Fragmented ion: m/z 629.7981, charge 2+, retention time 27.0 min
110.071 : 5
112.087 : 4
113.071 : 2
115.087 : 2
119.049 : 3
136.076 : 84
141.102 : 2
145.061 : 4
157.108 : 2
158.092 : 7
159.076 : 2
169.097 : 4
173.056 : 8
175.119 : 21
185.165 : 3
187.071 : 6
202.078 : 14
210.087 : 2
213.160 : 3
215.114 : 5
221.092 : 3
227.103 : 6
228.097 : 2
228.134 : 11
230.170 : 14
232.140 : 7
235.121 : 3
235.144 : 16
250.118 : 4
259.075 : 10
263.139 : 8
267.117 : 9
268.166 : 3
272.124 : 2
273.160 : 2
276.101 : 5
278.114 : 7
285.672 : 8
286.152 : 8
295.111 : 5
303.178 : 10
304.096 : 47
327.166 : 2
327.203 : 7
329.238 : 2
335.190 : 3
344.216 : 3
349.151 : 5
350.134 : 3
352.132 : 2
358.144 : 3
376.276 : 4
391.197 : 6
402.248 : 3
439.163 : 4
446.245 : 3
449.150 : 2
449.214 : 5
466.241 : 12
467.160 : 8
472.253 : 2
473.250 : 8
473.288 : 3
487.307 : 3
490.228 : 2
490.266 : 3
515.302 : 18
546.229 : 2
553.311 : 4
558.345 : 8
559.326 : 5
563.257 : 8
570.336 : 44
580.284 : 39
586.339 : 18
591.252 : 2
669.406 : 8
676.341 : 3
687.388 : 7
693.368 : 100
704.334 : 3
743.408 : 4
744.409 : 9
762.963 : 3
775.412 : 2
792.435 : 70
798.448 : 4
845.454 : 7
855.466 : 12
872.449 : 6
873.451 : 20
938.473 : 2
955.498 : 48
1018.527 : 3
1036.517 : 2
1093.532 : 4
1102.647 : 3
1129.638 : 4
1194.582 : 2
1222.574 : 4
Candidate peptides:
- DGMYVINYAGR [99%]
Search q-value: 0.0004; Observed mass: 1257.582 Da; Residues the ladder does not order: D1-G2
Matched peaks: 112.09 (R-NH3 immonium), 136.08 (Y immonium), 145.06 (a2), 157.11 (y1-H2O), 158.09 (y1-NH3), 173.06 (b2), 175.12 (y1), 185.17 (internal VI-CO), 213.16 (internal VI), 215.11 (y2-NH3), 228.13 (internal IN), 232.14 (y2), 235.14 (internal YV-CO), 250.12 (internal NY-CO), 263.14 (internal YV), 267.12 (internal MY-CO), 276.10 (a3), 278.11 (internal NY), 286.15 (y3-NH3), 295.11 (internal MY), 303.18 (y3), 304.10 (b3), 327.20 (internal VIN), 349.15 (internal NYA), 352.13 (internal GMY), 391.20 (internal INY), 439.16 (a4), 449.15 (b4-H2O), 449.21 (y4-NH3), 466.24 (y4), 467.16 (b4), 490.27 (internal YVIN), 563.26 (y5-NH3), 580.28 (y5), 676.34 (y6-NH3), 693.37 (y6), 775.41 (y7-NH3), 792.44 (y7), 938.47 (y8-NH3), 955.50 (y8)

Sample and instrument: The sample material stems from Chryseobacterium sp. P567. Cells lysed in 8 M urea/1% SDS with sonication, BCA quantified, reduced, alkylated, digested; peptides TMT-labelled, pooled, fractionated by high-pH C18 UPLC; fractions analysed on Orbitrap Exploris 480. Conditions of this sample: strain: WX1; material: cells; time: 24 h; medium: doxycycline degradation medium. Enzyme used for proteolysis: trypsin. The instrument was Orbitrap Exploris 480, and the fragmentation method was HCD.